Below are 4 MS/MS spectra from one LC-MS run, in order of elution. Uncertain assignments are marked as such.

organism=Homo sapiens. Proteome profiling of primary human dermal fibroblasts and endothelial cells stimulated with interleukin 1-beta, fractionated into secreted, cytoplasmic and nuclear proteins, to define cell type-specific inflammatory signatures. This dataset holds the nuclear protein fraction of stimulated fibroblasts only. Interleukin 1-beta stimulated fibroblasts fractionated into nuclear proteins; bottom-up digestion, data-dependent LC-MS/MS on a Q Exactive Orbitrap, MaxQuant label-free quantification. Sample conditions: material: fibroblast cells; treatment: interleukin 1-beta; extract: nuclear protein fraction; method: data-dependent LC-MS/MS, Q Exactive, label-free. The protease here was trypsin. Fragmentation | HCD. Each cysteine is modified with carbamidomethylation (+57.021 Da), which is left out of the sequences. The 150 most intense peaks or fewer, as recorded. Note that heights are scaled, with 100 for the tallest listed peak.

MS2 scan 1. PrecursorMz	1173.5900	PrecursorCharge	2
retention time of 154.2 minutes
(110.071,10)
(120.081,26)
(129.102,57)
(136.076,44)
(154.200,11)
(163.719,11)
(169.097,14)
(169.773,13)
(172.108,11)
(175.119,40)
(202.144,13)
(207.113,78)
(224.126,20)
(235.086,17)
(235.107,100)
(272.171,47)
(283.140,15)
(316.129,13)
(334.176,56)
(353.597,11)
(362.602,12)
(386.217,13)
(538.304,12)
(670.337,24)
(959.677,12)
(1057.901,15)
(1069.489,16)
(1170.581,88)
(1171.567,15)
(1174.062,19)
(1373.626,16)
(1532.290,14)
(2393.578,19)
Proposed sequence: SFVLNLGKDSN[Deamidated]NLCLHFNPR, 75%; else SFVLNLGKDSNN[Deamidated]LCLHFNPR, 5%
Same sequence; the site is what is uncertain.
Protein: Galectin-1 (LGALS1, P09382); Location: 30-49
Fragment assignments, assuming the first: 175.119 y1; 272.171 y2; 386.217 y3; 670.337 y5; 1170.581 y9; 235.107 b2; 334.176 b3; 207.113 a2; 110.071 imm. H; 120.081 imm. F

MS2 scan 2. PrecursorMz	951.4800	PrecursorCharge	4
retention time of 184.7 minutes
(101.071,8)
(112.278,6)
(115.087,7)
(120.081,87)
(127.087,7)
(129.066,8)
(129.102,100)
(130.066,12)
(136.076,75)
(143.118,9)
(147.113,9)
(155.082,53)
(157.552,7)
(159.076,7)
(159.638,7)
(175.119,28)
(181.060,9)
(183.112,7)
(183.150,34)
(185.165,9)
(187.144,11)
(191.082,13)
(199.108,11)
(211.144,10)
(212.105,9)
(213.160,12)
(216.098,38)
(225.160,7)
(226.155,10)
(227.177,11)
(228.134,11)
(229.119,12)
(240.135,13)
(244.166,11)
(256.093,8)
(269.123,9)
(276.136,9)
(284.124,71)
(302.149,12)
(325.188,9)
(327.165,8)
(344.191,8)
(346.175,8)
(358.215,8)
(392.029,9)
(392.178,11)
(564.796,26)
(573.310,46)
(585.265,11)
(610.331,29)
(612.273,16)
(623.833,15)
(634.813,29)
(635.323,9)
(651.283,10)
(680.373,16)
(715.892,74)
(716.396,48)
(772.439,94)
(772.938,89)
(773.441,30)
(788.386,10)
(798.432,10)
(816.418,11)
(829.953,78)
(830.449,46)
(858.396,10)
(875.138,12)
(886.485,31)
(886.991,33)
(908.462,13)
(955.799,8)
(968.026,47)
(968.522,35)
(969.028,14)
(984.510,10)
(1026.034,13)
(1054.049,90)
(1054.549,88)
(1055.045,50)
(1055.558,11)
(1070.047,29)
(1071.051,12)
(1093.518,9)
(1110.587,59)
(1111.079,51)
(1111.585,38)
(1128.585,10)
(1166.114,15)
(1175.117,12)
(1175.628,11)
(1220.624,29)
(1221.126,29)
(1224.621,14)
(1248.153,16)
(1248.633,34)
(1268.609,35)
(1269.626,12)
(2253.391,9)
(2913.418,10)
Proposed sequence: GTDDSM[Oxidation]TLQSQKFQIGDYLDIAITPPNRAPPPSGR, 90%
Theoretical neutral mass: 3801.8632 Da; Protein: Histone deacetylase complex subunit SAP18 (SAP18, O00422); Location: 115-149
Fragment assignments: 175.119 y1; 610.331 y6; 573.310 y11++; 623.833 y12++; 680.373 y13++; 715.892 y14++; 772.439 y15++; 829.953 y16++; 886.485 y17++; 968.026 y18++; 1054.049 y20++; 1110.587 y21++; 1248.153 y23++; 875.138 y24+++; 159.076 b2; 302.149 y3-NH3; 1128.585 y11-NH3; 564.796 y11-NH3++; 1166.114 y22-NH3++; 256.093 b3-H2O; 199.108 internal TP; 212.105 internal PN; 216.098 internal QS; 229.119 internal LD; 276.136 internal FQ; 344.191 internal SQK; 392.178 internal DYL; 101.071 imm. Q; 120.081 imm. F; 136.076 imm. Y; 716.396 y14++ isotope; 772.938 y15++ isotope; 773.441 y15++ 2nd isotope; 830.449 y16++ isotope; 886.991 y17++ isotope; 968.522 y18++ isotope; 969.028 y18++ 2nd isotope; 1054.549 y20++ isotope; 1055.045 y20++ 2nd isotope; 1111.079 y21++ isotope; 1111.585 y21++ 2nd isotope

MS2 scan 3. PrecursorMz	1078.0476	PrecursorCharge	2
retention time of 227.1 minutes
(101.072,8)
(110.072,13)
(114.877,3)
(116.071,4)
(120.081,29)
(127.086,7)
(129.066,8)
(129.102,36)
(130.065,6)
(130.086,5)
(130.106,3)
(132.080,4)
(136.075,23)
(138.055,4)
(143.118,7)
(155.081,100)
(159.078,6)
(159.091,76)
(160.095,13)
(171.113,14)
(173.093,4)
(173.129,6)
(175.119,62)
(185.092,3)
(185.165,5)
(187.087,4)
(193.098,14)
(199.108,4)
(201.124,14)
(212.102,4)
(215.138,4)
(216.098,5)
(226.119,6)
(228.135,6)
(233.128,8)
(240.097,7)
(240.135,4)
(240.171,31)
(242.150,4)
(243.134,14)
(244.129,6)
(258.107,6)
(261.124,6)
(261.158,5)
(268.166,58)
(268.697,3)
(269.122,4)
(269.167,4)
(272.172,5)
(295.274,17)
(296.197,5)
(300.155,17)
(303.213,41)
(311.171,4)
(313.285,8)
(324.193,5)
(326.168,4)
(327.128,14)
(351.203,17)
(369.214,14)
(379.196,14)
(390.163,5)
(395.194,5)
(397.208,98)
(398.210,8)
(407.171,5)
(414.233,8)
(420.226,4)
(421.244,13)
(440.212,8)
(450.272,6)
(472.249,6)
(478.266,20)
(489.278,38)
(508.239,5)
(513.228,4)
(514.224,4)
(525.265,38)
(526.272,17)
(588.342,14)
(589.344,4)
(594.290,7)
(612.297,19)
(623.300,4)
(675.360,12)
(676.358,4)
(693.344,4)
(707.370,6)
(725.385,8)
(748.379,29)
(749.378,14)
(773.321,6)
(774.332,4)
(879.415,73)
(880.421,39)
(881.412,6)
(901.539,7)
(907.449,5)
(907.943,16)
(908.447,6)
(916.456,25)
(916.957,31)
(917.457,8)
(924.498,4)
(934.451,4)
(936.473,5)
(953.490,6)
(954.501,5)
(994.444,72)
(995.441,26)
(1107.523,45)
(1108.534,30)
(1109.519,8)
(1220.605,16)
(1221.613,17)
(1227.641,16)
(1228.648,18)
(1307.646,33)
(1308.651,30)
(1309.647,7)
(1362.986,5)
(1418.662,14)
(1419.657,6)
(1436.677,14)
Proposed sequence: [Gln->pyro-Glu]-QVIPGLEQSLLDMCVGEKR, 99%
Theoretical neutral mass: 2154.0813 Da; Protein: Peptidyl-prolyl cis-trans isomerase FKBP11 (FKBP11, Q9NYL4); Location: 91-109
Fragment assignments: 175.119 y1; 303.213 y2; 489.278 y4; 588.342 y5; 748.379 y6; 879.415 y7; 994.444 y8; 1107.523 y9; 1220.605 y10; 1307.646 y11; 916.456 y16++; 324.193 b3; 421.244 b4; 478.266 b5; 472.249 y4-NH3; 907.449 y16-H2O++; 907.943 y16-NH3++; 193.098 b2-H2O; 296.197 a3; 450.272 a5; 268.166 internal IPG; 300.155 internal GLE; 397.208 internal PGLE; 414.233 internal VGEK; 525.265 internal PGLEQ; 612.297 internal PGLEQS; 101.072 imm. Q; 269.167 internal IPG isotope; 398.210 internal PGLE isotope; 526.272 internal PGLEQ isotope; 589.344 y5 isotope; 749.378 y6 isotope; 880.421 y7 isotope; 908.447 y16-NH3++ isotope; 916.957 y16++ isotope; 917.457 y16++ 2nd isotope; 995.441 y8 isotope; 1108.534 y9 isotope; 1221.613 y10 isotope; 1308.651 y11 isotope; 1309.647 y11 2nd isotope

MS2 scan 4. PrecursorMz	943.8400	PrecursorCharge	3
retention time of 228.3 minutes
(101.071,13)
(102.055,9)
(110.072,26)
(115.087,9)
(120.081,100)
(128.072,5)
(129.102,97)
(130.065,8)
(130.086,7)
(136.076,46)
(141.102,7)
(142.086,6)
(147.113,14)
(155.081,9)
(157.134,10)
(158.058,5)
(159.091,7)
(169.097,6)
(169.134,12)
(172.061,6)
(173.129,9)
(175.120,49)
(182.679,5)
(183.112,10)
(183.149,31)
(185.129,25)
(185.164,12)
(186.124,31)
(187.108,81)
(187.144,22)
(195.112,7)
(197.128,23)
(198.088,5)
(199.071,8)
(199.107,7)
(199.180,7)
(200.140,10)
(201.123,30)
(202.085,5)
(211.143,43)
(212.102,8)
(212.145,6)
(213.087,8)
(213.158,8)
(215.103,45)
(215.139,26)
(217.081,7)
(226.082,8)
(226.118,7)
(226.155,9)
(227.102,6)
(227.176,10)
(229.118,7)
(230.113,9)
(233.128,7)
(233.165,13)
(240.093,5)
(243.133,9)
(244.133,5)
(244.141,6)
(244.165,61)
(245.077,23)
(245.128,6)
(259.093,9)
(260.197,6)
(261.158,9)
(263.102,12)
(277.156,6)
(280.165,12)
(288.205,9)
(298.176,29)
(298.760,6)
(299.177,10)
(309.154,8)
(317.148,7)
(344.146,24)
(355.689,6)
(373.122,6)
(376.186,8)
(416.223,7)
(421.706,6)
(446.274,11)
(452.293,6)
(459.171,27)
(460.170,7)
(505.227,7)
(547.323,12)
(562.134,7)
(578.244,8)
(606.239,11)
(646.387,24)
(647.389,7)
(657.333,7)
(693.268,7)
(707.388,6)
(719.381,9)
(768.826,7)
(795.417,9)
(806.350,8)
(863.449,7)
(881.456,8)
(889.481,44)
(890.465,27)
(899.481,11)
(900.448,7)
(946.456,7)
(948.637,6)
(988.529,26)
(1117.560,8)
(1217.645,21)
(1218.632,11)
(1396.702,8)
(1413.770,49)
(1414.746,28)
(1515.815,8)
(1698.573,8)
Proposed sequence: DVEDFLSPLLGKTPVTQVNEVTGTLR picked at isotope +1, 90%
Theoretical neutral mass: 2827.4967 Da; Protein: Large ribosomal subunit protein mL49 (MRPL49, Q13405); Location: 123-148
Fragment assignments: 175.120 y1; 288.205 y2; 446.274 y4; 547.323 y5; 646.387 y6; 889.481 y8; 988.529 y9; 1217.645 y11; 1413.770 y13; 707.388 y13++; 215.103 b2; 344.146 b3; 459.171 b4; 606.239 b5; 806.350 b7; 186.124 y3-H2O++; 187.108 a2; 578.244 a5; 280.165 internal LSP-H2O; 298.176 internal LSP; 376.186 internal DFL; 505.227 internal EDFL; 101.071 imm. Q; 102.055 imm. E; 120.081 imm. F; 299.177 internal LSP isotope; 647.389 y6 isotope